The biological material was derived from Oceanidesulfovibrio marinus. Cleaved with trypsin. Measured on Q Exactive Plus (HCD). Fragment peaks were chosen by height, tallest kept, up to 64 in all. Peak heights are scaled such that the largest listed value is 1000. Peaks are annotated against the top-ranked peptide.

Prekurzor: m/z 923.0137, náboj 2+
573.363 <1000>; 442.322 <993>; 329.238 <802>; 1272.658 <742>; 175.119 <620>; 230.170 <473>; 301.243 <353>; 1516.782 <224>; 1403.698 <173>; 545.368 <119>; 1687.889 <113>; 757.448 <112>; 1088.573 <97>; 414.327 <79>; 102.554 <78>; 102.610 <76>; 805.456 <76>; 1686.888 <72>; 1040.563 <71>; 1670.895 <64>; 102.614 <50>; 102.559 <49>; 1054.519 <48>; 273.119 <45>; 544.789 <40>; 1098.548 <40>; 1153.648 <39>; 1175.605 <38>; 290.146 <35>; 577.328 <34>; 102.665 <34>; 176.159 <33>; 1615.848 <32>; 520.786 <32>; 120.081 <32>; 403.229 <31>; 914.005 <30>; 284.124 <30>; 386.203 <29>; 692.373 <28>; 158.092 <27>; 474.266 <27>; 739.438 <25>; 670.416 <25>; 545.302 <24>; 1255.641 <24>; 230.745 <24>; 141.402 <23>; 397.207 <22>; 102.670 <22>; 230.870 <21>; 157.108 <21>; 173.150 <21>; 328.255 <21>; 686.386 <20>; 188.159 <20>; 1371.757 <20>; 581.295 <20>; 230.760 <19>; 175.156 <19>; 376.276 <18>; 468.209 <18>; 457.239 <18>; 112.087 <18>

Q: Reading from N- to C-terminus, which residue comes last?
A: R, arginine.

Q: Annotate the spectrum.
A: 175.12 y1 +R, 290.15 y2 +D, 403.23 y3 +L, 474.27 y4 +A, 545.30 y5 +A, 692.37 y6 +F, 805.46 y7 +I, 1088.57 y10 +PGE, 544.79 y10^2+, 1175.61 y11 +S, 1272.66 y12 +P, 1403.70 y13 +M, 1516.78 y14 +L, 329.24 b1 +(tmt)-V, 442.32 b2 +L, 573.36 b3 +M, 670.42 b4 +P, 757.45 b5 +S, 1040.56 b8 +PGE, 1153.65 b9 +I, 1371.76 b11 +FA, 1670.90 b14 +ALD, 157.11 y1-18, 158.09 y1-17, 273.12 y2-17, 386.20 y3-17, 457.24 y4-17, 1255.64 y12-17, 739.44 b5-18, 301.24 a1, 414.33 a2, 545.37 a3, 914.01 parent-18^2+, 284.12 internal PGE, 397.21 internal PGEI, 468.21 internal PSPGE, 581.30 internal PSPGEI, 112.09 imm. R-17, 120.08 imm. F, 230.17 intact tag

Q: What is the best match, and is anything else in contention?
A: (tmt)-VLMPSPGEIFAALDR (prob. 99%)

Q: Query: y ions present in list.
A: y1, y2, y3, y4, y5, y6, y7, y10, y11, y12, y13 and y14.

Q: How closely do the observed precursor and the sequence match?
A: We calculate m/z 923.0107, so the error is +3.2 ppm.

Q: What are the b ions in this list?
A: b1, b2, b3, b4, b5, b8, b9, b11 and b14.